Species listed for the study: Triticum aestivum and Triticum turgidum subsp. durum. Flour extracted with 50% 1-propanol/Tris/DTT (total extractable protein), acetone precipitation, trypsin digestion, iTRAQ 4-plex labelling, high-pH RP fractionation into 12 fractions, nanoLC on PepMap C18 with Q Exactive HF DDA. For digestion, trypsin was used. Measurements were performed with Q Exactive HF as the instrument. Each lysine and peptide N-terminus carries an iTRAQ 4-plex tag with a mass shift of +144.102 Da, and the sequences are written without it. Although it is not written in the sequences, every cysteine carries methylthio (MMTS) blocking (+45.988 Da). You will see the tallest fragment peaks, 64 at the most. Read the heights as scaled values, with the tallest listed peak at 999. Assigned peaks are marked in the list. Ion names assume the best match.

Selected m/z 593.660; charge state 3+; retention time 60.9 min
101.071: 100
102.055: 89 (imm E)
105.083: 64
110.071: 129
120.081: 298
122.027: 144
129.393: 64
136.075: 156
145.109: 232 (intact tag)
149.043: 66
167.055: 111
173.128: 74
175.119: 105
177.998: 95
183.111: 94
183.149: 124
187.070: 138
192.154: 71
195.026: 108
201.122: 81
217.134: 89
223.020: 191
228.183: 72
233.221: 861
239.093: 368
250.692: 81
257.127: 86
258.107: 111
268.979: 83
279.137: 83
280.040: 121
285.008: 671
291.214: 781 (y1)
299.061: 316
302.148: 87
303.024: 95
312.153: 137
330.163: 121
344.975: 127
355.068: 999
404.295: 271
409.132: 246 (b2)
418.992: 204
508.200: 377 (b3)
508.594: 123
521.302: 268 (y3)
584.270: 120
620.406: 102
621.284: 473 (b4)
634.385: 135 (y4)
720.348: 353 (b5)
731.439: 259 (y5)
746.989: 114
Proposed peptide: CDVIVINTPLTEK, probability 99%
Molecular formula: C72[13C]6H135N17[15N]2O23S2
Cleavages seen: 8 of 12
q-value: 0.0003
Order taken from the database: C1-D2, I6-T8, T11-E12